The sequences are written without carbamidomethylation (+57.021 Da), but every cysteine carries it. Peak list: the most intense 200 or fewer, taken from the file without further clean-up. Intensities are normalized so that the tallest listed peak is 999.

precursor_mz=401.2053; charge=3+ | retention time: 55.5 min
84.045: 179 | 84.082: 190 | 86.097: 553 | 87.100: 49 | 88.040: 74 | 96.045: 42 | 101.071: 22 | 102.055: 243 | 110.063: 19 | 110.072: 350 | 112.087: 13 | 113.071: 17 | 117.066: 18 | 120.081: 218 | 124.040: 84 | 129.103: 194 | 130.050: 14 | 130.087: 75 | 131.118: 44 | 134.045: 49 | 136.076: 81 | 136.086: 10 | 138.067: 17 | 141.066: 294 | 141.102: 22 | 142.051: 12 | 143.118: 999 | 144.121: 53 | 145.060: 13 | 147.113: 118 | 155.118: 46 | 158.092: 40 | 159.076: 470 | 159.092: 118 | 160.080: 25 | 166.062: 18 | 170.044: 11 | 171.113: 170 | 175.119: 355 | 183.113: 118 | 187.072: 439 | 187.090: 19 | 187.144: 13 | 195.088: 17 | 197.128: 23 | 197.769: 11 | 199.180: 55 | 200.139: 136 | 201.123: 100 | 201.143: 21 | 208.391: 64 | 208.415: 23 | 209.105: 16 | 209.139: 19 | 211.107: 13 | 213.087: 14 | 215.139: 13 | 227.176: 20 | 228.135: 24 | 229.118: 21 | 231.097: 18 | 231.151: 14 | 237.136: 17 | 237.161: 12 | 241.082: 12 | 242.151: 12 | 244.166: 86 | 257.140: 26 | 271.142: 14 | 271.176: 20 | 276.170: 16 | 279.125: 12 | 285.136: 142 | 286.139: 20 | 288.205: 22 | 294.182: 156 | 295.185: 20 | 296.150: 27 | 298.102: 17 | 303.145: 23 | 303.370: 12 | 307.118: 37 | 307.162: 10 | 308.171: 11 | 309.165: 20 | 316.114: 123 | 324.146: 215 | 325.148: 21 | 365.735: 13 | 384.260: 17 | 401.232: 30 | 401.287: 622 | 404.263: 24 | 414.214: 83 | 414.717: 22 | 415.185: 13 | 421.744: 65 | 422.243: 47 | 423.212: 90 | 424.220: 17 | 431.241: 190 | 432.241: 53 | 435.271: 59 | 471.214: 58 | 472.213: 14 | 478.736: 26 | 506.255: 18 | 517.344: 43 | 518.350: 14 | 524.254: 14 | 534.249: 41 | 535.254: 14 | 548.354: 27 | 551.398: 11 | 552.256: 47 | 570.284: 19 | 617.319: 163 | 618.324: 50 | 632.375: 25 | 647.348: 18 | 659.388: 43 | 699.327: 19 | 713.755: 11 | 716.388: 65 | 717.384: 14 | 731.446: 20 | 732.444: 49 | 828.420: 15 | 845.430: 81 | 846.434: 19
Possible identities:
1) AVGEEVWHFK (confident)
PTMs: none; Formula: C57H80N14O15; Measured neutral mass: 1200.594 Da; Residues the ladder does not order: A1-V2
Assignments: 143.118 -> a2, 110.072 -> H immonium, 102.055 -> E immonium, 120.081 -> F immonium, 129.103 -> y1-H2O, 431.241 -> y3, 84.082 -> K-NH3 immonium, 84.045 -> E-H2O immonium, 171.113 -> b2, 617.319 -> y4, 294.182 -> y2, 200.139 -> a3, 316.114 -> int GEE, 147.113 -> y1, 159.092 -> W immonium, 423.212 -> int VWH, 414.214 -> y3-NH3, 845.430 -> y6, 130.087 -> y1-NH3, 716.388 -> y5, 471.214 -> int WHF, 432.241 -> y3 M+1, 144.121 -> a2 M+1, 618.324 -> y4 M+1, 552.256 -> int EVWH, 478.736 -> y7-H2O^2, 228.135 -> b3, 201.143 -> a3 M+1, 295.185 -> y2 M+1, 309.165 -> y4^2, 286.139 -> int VGE, 846.434 -> y6 M+1, 570.284 -> int VWHF, 298.102 -> int GEE-H2O, 276.170 -> y2-H2O, 717.384 -> y5 M+1, 472.213 -> int WHF M+1, 415.185 -> int VGEE
Another precursor seems to contribute: NLLQVDLTKR [z=3] - 175.119 -> y1, 404.263 -> y3, 517.344 -> y4, 632.375 -> y5, 731.446 -> y6

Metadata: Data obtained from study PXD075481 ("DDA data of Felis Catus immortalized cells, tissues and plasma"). Organism: Felis catus. Sample conditions: material: brain tissue; health: healthy. The protein sample was treated with trypsin for digestion. Instrument: Q Exactive HF, HCD.